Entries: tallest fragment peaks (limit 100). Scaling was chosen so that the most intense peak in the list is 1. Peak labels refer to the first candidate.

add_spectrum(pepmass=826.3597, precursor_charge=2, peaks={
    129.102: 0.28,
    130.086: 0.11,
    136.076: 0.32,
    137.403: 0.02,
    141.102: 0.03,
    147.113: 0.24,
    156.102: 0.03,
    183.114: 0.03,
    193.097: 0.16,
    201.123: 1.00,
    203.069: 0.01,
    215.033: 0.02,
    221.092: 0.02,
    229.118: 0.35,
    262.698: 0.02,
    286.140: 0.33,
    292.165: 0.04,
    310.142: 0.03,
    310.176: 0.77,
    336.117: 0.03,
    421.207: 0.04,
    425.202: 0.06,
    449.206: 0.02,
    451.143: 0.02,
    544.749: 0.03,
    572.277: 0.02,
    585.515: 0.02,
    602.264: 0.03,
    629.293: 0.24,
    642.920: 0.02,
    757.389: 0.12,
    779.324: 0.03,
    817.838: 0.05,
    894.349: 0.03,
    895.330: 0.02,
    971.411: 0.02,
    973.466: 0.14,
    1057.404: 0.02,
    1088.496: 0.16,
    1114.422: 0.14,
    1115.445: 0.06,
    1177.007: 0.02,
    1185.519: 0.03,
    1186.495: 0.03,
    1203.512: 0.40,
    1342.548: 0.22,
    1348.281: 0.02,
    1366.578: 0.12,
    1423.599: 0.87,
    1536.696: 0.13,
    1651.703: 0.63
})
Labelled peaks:
147.11	y1
310.18	y2
425.20	y3
572.28	y4
629.29	y5
757.39	y6
973.47	y8
1088.50	y9
544.75	y9++
1203.51	y10
602.26	y10++
1366.58	y11
1423.60	y12
1536.70	y13
229.12	b2
286.14	b3
449.21	b4
895.33	b8
1342.55	b12
129.10	y1-H2O
130.09	y1-NH3
292.17	y2-H2O
1185.52	y10-H2O
1186.50	y10-NH3
201.12	a2
421.21	a4
817.84	precursor-NH3++
1651.70	precursor
193.10	int GY-CO
221.09	int GY
336.12	int GYD
451.14	int GYDD
136.08	Imm-Y
Peptide: DIGYDDSEKGFDYK
Confidence: 99%
Next best: nothing close
Modified residues: none
Formula: C73H102N16O28
Mass error: -0.1 ppm
Share of listed intensity explained: 92%
Bond coverage: 12 of 13
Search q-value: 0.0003
Protein: S-adenosylmethionine synthase (NEMVEDRAFT_v1g237177, A7SEP5)
Location: 102-115
Protein's organism: Nematostella vectensis
Residues whose order the peaks leave open: S7-E8

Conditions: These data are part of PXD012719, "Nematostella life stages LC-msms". Source species: Nematostella vectensis. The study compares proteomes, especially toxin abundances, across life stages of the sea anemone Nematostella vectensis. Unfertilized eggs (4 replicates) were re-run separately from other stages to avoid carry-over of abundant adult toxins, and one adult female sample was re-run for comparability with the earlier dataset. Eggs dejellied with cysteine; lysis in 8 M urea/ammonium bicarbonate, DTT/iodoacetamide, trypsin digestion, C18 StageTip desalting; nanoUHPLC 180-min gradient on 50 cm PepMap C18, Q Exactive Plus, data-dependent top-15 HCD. The proteins underwent trypsin digestion. The software merged each recognised isotope cluster into one peak at charge 1.